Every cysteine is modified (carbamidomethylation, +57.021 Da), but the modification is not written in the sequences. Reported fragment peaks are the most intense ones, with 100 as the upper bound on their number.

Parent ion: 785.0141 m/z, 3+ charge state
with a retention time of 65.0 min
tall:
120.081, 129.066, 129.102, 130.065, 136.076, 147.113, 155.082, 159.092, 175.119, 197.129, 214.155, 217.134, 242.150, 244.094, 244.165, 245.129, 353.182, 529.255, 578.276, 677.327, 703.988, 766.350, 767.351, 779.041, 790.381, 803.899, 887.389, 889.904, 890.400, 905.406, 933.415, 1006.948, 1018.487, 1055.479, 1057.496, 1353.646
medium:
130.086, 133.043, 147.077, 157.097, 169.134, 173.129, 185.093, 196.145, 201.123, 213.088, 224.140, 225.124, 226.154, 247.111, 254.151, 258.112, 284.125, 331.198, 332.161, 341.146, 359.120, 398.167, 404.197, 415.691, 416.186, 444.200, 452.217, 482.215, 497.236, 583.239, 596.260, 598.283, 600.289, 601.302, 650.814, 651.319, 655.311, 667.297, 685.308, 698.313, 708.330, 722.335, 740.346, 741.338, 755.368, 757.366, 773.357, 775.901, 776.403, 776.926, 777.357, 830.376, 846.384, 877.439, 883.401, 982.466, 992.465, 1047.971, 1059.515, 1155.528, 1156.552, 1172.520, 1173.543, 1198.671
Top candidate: GADPFSSFEDKDGLGPHNFCR 99%
Calculated monoisotopic mass: 2352.0229 Da | Matched intensity: 32% | Measured neutral mass: 2352.020 Da
Ion assignments:
  175.12 y1
  482.22 y3
  596.26 y4
  830.38 y6
  415.69 y6^2
  887.39 y7
  444.20 y7^2
  1057.50 y9
  529.26 y9^2
  1172.52 y10
  650.81 y11^2
  708.33 y12^2
  846.38 y14^2
  889.90 y15^2
  933.42 y16^2
  1006.95 y17^2
  1055.48 y18^2
  703.99 y18^3
  129.07 b2
  244.09 b3
  341.15 b4
  284.13 internal ADP
  332.16 internal PFS
  120.08 imm F
  133.04 imm C(cam)
  651.32 y11^2 isotope
  890.40 y15^2 isotope
Likely also present: QIQDDFPGVPTHLDSAVECPK/3 at m/z 785.04, with y1 147.11, b2 242.15, y2 244.17, y3 404.20, y7 790.38, y8 905.41, y9 1018.49, y12 1353.65

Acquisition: Sample origin: Dicentrarchus labrax. Sample details: material: blood serum. Digestion protease: trypsin. Analysis was carried out on Orbitrap Exploris 480.